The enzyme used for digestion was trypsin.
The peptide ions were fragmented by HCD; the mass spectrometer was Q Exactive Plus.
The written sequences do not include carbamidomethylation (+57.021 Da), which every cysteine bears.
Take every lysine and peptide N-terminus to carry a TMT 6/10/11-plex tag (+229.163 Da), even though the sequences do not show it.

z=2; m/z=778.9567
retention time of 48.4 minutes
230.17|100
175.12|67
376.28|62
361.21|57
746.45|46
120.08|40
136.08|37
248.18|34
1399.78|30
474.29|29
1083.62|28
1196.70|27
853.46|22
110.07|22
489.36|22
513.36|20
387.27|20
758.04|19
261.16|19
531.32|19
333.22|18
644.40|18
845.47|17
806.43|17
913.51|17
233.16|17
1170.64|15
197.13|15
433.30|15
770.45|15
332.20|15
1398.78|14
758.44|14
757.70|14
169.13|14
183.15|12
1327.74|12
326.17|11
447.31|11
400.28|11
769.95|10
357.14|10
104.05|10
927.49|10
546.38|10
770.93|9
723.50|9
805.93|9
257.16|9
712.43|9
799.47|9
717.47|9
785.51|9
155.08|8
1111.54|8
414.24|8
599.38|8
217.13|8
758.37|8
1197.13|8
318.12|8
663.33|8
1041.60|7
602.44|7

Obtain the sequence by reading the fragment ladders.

With m/z 778.9567 and charge 2+, the precursor has a neutral mass of 1555.899 Da.

y ladder from the C-terminus, baseline water + proton = 19.018:
y1 175.12: +156.10 = R
y3 387.27: +212.15 = a gap that fits L/I + V (order open)
y? 712.43: +325.16 = an unassigned stretch
y? 799.47: +87.04 = S
y? 913.51: +114.04 = N
y? 1083.62: +170.11 = a gap that fits A + V, or G + L/I (order open)
y? 1196.70: +113.08 = L/I
From: last y ion; to: whole peptide (MH+); difference: 360.21 = M with the terminal +229.16

b series, N-terminal residue first, counted from a proton (1.007):
b1 361.21: +360.20 = M with the terminal +229.16
b2 474.29: +113.08 = L/I
b3 531.32: +57.03 = G
b4 644.40: +113.08 = L/I
b5 758.44: +114.04 = N
b6 845.47: +87.03 = S
b8 1041.60: +196.13 = a gap that fits P + V (order open)
b9 1170.64: +129.04 = E
Whole peptide (MH+, less water) minus the last b ion: 368.26 = an unassigned stretch

These steps get as far as MLGLNS[196.13]E[212.15]R, leaving the gaps open. Leu and Ile weigh the same, so both are written L.

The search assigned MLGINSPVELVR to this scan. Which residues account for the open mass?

196.13 Da is PV, whose residues add up to 196.121.
212.15 Da is LV, whose residues add up to 212.152.
The peptide's calculated mass is 1555.896 Da.

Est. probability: 99%
Fragment annotation: 104.05 (imm. M) | 175.12 (y1) | 230.17 (whole tag) | 257.16 (y2-NH3) | 326.17 (int PVE) | 333.22 (a1) | 361.21 (b1) | 387.27 (y3) | 474.29 (b2) | 531.32 (b3) | 644.40 (b4) | 712.43 (y6) | 758.44 (b5) | 769.95 (precursor-H2O++) | 770.45 (precursor-H2O++ 13C) | 799.47 (y7) | 845.47 (b6) | 913.51 (y8) | 1041.60 (b8) | 1083.62 (y10) | 1170.64 (b9) | 1196.70 (y11)